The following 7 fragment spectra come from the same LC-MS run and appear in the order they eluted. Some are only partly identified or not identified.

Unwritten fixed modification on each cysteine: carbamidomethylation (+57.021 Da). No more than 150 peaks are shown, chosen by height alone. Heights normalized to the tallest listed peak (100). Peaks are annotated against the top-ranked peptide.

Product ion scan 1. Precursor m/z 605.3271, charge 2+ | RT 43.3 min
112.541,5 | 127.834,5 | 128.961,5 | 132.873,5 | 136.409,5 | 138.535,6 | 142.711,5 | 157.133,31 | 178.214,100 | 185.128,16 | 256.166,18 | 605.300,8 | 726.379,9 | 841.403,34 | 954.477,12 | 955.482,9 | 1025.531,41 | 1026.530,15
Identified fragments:
ion	m/z
y(5)	726.38
y(6)	841.40
y(8)	1025.53
b(2)	185.13
b(3)	256.17
a(2)	157.13
y(8) isotope	1026.53
Best hit: AIAIDSK[+114.0429]YSK (confidence 0.75) / AIAIDSKYSK[+114.0429] (confidence 0.10)

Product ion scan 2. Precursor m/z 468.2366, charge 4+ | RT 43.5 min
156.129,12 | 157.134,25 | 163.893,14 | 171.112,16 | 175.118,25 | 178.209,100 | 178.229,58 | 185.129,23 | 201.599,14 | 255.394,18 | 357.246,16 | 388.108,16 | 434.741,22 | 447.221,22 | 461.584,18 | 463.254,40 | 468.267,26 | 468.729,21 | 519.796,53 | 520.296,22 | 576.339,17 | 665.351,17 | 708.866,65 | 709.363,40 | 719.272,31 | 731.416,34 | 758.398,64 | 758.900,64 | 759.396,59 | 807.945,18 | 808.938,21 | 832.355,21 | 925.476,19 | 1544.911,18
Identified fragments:
ion	m/z
y(1)	175.12
y(5)	731.42
y(6)++	434.74
y(7)++	463.25
y(8)++	519.80
y(9)++	576.34
b(6)	719.27
b(7)	832.36
y(8)++ isotope	520.30
Best hit: KGDECELLGHSK[+114.0429]NIR (confidence 0.90)

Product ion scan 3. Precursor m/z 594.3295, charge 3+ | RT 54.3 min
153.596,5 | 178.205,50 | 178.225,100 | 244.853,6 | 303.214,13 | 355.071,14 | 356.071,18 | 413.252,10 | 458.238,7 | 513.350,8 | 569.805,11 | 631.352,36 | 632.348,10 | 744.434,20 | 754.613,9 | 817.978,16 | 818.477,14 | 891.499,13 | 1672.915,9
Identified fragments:
ion	m/z
y(2)	303.21
y(6)	631.35
y(7)	744.43
y(8)	891.50
Best hit: DK[+114.0429]YKQIFLGGVDKR (confidence 0.60) / DKYK[+114.0429]QIFLGGVDKR (confidence 0.30)

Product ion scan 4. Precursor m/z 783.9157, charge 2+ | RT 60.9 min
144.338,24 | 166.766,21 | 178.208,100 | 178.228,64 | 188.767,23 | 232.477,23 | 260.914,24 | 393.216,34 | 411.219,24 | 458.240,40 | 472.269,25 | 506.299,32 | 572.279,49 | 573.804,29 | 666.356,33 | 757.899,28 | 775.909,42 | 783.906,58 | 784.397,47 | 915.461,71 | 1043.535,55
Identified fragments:
ion	m/z
y(4)	458.24
y(5)	572.28
y(7)	915.46
y(8)	1043.54
b(4)	411.22
b(4)-H2O	393.22
b(5)-H2O	506.30
Best hit: [-17.0265]-QVISLQTK[+114.0429]NPEGR (confidence 0.90)

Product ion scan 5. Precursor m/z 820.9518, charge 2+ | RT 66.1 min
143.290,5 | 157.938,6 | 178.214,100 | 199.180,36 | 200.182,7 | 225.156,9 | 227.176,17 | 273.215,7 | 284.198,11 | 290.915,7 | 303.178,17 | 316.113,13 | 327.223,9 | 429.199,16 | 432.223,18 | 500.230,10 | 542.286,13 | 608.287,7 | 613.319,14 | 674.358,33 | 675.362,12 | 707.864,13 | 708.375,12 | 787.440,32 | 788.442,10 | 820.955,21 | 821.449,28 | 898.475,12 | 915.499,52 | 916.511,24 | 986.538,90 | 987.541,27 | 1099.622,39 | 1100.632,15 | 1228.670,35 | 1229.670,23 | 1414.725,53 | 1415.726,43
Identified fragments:
ion	m/z
y(2)	303.18
y(3)	432.22
y(4)	674.36
y(5)	787.44
y(6)	915.50
y(7)	986.54
y(8)	1099.62
y(9)	1228.67
y(11)	1414.73
y(11)++	707.86
b(2)	227.18
b(3)	284.20
b(5)	542.29
y(6)-NH3	898.48
a(2)	199.18
prec++	820.96
int. GEE	316.11
int. IGEE	429.20
a(2) isotope	200.18
y(4) isotope	675.36
y(5) isotope	788.44
prec++ isotope	821.45
y(7) isotope	987.54
y(8) isotope	1100.63
y(9) isotope	1229.67
y(11) isotope	1415.73
Best hit: LIGEELAQLK[+114.0429]EQR (confidence 0.99)

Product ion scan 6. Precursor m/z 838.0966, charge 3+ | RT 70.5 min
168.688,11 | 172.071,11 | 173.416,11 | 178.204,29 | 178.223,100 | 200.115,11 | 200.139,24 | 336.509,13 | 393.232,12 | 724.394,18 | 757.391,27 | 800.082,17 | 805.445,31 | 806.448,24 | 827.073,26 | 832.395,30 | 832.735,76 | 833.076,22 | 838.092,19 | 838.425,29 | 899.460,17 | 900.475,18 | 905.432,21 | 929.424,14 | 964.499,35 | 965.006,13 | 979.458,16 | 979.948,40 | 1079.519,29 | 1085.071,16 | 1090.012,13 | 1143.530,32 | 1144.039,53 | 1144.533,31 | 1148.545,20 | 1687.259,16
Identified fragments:
ion	m/z
y(7)	805.45
y(15)++	899.46
y(17)++	1085.07
y(18)+++	757.39
b(2)	172.07
prec+++	838.09
y(7) isotope	806.45
prec+++ isotope	838.43
Best hit: GNATK[+114.0429]EYMESLQLKPGEVIYK (confidence 0.60)

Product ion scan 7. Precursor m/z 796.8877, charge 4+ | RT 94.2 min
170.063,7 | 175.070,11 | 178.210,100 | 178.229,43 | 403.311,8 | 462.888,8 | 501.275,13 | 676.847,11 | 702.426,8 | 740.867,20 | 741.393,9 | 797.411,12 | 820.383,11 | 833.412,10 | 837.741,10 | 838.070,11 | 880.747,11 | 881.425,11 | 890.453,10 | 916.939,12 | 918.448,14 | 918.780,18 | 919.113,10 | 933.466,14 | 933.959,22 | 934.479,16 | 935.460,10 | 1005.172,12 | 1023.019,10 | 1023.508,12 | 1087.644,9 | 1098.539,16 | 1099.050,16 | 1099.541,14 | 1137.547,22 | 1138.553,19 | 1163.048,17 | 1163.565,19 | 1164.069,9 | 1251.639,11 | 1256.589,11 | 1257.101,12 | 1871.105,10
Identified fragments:
ion	m/z
y(6)	820.38
y(7)	933.47
y(9)	1137.55
y(12)++	740.87
y(15)++	890.45
y(16)++	933.96
y(18)++	1098.54
y(19)++	1163.05
y(20)+++	837.74
y(21)+++	880.75
y(22)+++	918.45
b(2)	175.07
y(15)-H2O++	881.43
y(20)+++ isotope	838.07
y(22)+++ isotope	918.78
y(22)+++ 2nd isotope	919.11
y(18)++ isotope	1099.05
y(9) isotope	1138.55
Best hit: SSSGLLEWESK[+114.0429]SDALETLGFLNHYQMK (confidence 0.90)

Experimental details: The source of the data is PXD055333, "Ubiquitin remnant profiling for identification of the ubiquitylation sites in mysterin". The biological source of the sample is Homo sapiens. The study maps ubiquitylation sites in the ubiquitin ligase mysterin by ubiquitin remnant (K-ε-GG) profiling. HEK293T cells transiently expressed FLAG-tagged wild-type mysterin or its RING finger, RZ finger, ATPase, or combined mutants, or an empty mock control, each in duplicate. Conditions of this sample: strain: HEK293T; material: cells; extract: K-ε-GG ubiquitin remnant peptide enrichment. Protease for the digest: trypsin. The fragmentation method was HCD, and the measurements were made on Orbitrap Fusion Lumos.